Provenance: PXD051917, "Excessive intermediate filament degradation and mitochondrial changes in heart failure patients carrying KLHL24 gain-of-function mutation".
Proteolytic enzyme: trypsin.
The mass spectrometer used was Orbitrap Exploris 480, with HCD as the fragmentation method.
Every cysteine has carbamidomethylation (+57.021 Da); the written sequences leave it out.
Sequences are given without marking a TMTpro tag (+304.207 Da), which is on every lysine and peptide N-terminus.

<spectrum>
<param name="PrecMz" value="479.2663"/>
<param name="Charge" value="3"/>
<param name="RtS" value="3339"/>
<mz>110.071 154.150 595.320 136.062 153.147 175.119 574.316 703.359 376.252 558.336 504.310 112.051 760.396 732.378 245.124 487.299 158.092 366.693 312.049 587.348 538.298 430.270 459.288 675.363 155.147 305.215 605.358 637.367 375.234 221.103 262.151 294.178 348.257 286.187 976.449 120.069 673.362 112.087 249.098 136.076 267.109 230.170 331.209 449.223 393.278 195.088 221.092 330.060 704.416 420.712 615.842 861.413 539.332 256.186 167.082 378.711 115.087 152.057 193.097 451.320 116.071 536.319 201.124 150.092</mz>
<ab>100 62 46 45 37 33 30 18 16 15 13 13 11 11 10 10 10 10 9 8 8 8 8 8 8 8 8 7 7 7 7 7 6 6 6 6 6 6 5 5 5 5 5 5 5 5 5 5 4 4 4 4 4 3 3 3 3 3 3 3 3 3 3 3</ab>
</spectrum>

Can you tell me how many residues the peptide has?
It has 12 residues.

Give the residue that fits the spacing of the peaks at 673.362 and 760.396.
The observed gap, 87.034, agrees with the residue mass of serine (S), 87.032.

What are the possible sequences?
AQTASDAGVGVR (prob. 0.99)

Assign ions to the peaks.
  112.09 R-NH3 immonium
  158.09 y1-NH3
  175.12 y1
  305.22 whole tag
  331.21 y3
  348.26 a1
  376.25 b1
  487.30 y5
  504.31 b2
  558.34 y6
  587.35 b3-H2O
  605.36 b3
  673.36 y7
  760.40 y8